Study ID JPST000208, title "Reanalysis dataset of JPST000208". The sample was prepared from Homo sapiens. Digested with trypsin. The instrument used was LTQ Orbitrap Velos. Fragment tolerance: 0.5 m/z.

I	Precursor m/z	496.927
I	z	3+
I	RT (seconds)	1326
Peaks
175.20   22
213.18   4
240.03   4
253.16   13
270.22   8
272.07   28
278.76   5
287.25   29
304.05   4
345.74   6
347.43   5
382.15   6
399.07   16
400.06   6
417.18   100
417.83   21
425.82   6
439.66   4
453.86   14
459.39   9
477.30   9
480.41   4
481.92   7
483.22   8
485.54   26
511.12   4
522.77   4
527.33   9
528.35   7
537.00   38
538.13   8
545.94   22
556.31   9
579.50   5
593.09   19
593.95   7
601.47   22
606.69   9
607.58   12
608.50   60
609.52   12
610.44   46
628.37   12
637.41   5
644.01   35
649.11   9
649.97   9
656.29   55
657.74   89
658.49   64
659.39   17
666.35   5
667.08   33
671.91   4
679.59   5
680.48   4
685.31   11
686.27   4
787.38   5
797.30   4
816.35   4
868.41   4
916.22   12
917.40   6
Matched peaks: 175.20 = y1 | 304.05 = y2 | 417.18 = y3 | 481.92 = y7^2+ | 545.94 = y8^2+ | 610.44 = y9^2+ | 270.22 = b2 | 527.33 = b4 | 656.29 = b5 | 787.38 = b6 | 916.22 = b7 | 537.00 = b8^2+ | 593.09 = b9^2+ | 657.74 = b10^2+ | 556.31 = y4-NH3 | 685.31 = y5-NH3 | 601.47 = y9-H2O^2+ | 253.16 = b2-NH3 | 382.15 = b3-NH3 | 399.07 = b3 or y3-H2O | 686.27 = y5-NH3 13C | 917.40 = b7 13C
Suggested sequence: LREQEMERLER
Estimated probability: 99%
Formula: C60H105N21O21S; Cleavages seen: 9 of 10; Neutral mass: 1487.759 Da; Order taken from the database: L1-R2